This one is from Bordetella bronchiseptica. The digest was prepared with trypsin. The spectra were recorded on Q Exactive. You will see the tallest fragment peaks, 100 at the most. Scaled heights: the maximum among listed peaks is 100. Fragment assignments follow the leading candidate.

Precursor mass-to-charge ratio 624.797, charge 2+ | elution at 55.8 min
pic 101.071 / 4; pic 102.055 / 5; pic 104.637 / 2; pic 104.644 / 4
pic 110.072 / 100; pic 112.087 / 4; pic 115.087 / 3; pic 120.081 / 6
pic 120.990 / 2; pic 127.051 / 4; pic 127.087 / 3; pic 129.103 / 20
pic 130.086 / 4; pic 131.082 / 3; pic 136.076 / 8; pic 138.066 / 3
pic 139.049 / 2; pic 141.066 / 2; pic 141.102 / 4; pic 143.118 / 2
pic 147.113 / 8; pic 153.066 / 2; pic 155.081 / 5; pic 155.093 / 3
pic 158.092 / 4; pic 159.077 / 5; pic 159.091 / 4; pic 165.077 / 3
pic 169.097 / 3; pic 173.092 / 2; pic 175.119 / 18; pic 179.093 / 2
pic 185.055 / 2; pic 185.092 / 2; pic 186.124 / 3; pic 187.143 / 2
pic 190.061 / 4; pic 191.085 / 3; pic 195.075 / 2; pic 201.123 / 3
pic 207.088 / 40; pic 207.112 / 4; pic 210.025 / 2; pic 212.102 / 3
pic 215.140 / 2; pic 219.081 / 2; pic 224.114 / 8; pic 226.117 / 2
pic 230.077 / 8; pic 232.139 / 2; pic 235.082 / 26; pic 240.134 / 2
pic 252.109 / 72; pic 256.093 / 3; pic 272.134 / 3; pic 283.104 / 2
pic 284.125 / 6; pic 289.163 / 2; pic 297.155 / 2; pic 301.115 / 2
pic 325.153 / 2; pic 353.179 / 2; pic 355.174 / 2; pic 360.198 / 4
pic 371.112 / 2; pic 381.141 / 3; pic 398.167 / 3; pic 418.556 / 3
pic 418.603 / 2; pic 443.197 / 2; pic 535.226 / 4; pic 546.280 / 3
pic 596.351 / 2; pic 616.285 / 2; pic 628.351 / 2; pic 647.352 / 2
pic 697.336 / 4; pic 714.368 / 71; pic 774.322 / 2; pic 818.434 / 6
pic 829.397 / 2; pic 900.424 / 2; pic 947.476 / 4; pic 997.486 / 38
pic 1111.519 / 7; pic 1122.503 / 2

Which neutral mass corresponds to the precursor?
1247.579 Da, i.e. (m/z − 1.00728) × 2.

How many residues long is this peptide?
The peptide is 11 residues long.

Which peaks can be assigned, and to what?
110.07 is immonium H, 112.09 is immonium R-NH3, 141.10 is int PA-CO, 158.09 is y1-NH3+, 159.09 is immonium W, 169.10 is int PA, 175.12 is y1+, 212.10 is int NP, 224.11 is a2+, 235.08 is b2-NH3+, 252.11 is b2+, 272.13 is y2-NH3+, 284.13 is int PAD, 289.16 is y2+, 355.17 is int PAW, 360.20 is y3+, 398.17 is int NPAD, 535.23 is b5+, 546.28 is y4+, 616.29 is p-NH3++, 697.34 is y6-NH3+, 714.37 is y6+, 829.40 is y7+, 900.42 is y8+, 997.49 is y9+, 1111.52 is y10+

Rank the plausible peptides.
HNPADPAWANR, confident, 99%